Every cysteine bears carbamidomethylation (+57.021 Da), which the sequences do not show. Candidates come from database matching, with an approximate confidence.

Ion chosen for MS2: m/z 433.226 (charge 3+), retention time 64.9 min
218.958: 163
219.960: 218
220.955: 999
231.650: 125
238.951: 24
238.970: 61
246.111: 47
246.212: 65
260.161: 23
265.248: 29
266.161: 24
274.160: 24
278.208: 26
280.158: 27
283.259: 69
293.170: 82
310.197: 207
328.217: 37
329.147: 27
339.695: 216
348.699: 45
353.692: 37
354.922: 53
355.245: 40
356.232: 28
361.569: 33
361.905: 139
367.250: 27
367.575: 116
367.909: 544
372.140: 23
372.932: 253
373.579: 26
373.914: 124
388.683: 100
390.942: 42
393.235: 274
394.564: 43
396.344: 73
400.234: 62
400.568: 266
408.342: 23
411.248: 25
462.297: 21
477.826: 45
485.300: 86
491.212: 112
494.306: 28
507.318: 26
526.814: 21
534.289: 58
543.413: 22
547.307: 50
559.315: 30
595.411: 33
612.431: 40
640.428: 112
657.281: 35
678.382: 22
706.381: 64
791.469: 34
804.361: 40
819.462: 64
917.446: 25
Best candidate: FR[Label:13C(6)]T[Phospho]PS[Phospho]FLK[Label:2H(4)]K[Label:2H(4)]
Confidence: 99%
Could also be: none close
Modified residues: a heavy SILAC label on R2, phosphorylation on T3, phosphorylation on S5, a SILAC label on K8 and a SILAC label on K9
Molecular formula: C48[13C]6H80[2H]8N14O18P2
Theoretical neutral mass: 1296.6580 Da
Cleavages seen: 5 of 8
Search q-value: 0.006
Measured neutral mass: 1296.656 Da
Residues whose order the peaks leave open: F1-R2, P4-S5
Assigned peaks: 246.111: b3^2, 265.248: y2-H2O, 283.259: y2, 293.170: b2-NH3, 310.197: b2, 329.147: b5-H3PO4^2, 355.245: y6-H3PO4^2, 393.235: b3-H3PO4, 396.344: y3, 400.568: prec-H3PO4^3, 491.212: b3, 526.814: y8-H3PO4^2, 543.413: y4, 612.431: y5-H3PO4, 657.281: b5-H3PO4, 804.361: b6-H3PO4, 917.446: b7-H3PO4

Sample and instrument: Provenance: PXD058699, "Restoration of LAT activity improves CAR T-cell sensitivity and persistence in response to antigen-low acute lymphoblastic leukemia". Material from Homo sapiens was analysed. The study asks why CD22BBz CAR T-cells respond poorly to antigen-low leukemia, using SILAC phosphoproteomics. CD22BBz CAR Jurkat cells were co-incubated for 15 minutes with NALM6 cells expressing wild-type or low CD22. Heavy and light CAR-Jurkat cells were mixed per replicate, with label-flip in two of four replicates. Recorded for this sample: strain: Jurkat (CD22BBz CAR clone) co-incubated with NALM6; material: cells; time: 15 min co-incubation; extract: phosphopeptides (TiO2 and Fe-NTA enrichment); fraction: high pH fraction 11. Digestion of the proteins employed trypsin. MS2 spectra: HCD, acquired on Q Exactive HF-X.